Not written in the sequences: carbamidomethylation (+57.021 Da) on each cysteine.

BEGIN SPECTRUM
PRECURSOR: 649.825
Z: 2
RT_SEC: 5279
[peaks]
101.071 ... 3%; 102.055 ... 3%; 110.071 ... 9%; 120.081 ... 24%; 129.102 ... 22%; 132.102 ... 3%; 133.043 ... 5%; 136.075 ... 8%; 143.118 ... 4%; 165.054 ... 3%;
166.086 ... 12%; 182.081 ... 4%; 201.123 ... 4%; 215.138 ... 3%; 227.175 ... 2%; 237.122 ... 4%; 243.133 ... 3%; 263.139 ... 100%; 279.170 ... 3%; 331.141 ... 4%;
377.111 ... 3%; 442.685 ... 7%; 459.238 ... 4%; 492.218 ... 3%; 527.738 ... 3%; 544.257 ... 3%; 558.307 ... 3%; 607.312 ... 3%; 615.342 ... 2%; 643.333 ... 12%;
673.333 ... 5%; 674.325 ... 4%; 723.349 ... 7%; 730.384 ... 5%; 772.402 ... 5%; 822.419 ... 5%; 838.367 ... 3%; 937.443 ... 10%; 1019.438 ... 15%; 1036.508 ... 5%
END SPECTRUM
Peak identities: 166.086 is y1, 263.139 is y2, 723.349 is b6, 822.419 is b7, 937.443 is b8, 1036.508 is b9, 237.122 is a2, 331.141 is internal CAV, 459.238 is internal KCAV, 120.081 is immonium F, 133.043 is immonium C(cam), 136.075 is immonium Y
Peptide matches:
  TYKCAVVDVPF (high, 99%)
Mods: only the fixed ones
Calculated monoisotopic mass: 1297.6377 Da
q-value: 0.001
Neutral mass: 1297.635 Da
Order taken from the database: T1-V6

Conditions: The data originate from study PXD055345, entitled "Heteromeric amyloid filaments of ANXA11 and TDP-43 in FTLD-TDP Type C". Taxonomy: Homo sapiens. The sample: material: prefrontal cortex, sarkosyl-insoluble filament extract; clinical group: FTLD-TDP type C; extract: sarkosyl-insoluble, chymotrypsin digest; fraction: 4. Peptides were generated by digestion with chymotrypsin. MS2 spectra: HCD, acquired on Q Exactive Plus.